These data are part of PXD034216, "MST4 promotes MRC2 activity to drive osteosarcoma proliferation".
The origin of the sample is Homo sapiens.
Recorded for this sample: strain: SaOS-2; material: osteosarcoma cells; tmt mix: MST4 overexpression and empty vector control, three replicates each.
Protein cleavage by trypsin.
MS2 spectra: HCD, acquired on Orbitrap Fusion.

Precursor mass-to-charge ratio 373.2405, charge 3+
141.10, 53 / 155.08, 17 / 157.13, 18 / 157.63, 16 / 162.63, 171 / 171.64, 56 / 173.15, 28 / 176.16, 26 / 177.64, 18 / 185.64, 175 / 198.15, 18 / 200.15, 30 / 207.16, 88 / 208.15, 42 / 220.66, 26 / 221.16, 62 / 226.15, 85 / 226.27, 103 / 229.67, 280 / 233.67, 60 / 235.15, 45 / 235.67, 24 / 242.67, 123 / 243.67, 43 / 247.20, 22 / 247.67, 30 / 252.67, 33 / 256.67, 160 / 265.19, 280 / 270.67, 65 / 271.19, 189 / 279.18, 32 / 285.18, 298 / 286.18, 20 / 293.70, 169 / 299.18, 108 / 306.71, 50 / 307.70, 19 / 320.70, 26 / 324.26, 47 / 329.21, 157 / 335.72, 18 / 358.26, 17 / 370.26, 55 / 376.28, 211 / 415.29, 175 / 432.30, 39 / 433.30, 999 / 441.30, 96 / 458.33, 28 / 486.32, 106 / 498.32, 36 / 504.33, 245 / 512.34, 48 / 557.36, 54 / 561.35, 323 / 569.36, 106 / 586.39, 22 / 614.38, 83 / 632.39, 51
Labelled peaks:
  561.35 y4
  504.33 y3
  376.28 y1
  299.18 b4-NH3++
  486.32 b2
  614.38 b4
  270.67 b3-NH3++
  557.36 b3
  632.39 y5
  235.15 b2-NH3++
  243.67 b2++
  252.67 y3++
  279.18 b3++
  458.33 a2
  586.39 a4
  307.70 b4++
  358.26 y1-H2O
Putative peptide: (tmt)-R(cit)VAGGAK(tmt)
Match probability: 0.80
Observed mass: 1116.700 Da